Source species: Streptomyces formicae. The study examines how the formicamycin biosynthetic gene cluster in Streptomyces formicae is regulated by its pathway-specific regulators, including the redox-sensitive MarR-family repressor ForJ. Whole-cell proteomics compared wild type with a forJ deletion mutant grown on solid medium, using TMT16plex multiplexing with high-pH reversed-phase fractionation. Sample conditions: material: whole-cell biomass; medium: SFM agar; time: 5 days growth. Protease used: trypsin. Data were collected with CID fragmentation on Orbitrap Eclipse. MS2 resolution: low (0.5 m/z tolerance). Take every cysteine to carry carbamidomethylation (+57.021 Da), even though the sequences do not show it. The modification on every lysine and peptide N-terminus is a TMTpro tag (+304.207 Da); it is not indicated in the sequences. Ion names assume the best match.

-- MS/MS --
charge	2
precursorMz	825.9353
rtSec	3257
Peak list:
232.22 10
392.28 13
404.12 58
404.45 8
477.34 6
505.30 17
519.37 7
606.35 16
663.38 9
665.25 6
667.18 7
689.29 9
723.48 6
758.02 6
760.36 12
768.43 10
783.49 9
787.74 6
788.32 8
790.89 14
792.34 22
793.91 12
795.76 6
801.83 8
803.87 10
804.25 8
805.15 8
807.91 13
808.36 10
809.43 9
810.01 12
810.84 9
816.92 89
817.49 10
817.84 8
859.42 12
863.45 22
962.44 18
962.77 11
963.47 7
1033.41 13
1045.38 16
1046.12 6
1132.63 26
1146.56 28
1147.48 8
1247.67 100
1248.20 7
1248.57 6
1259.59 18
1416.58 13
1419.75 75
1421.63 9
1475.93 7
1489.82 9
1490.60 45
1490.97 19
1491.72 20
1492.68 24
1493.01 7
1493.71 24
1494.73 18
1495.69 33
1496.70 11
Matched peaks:
232.22 → y2
392.28 → b1
404.12 → y4
477.34 → a2
505.30 → b2
519.37 → y5
606.35 → b3
663.38 → b4
689.29 → y7
788.32 → y8
792.34 → b5
816.92 → precursor-H2O 2+
859.42 → y9
863.45 → b6
962.44 → b7
1045.38 → y11
1132.63 → b9
1146.56 → y12
1147.48 → y12 M+1
1247.67 → b10
1259.59 → y13
1419.75 → b12
Sequence: SITGEAVAVDGDGR
Probability: 99%
Also possible: none
Mods: only the fixed ones
Calculated mass: 1649.8545 Da
Precursor mass error: +0.9 ppm
Intensity explained: 54%
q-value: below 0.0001
Protein's organism: Streptomyces formicae
Residues the ladder does not order: A8-V9, G11-D12, G13-R14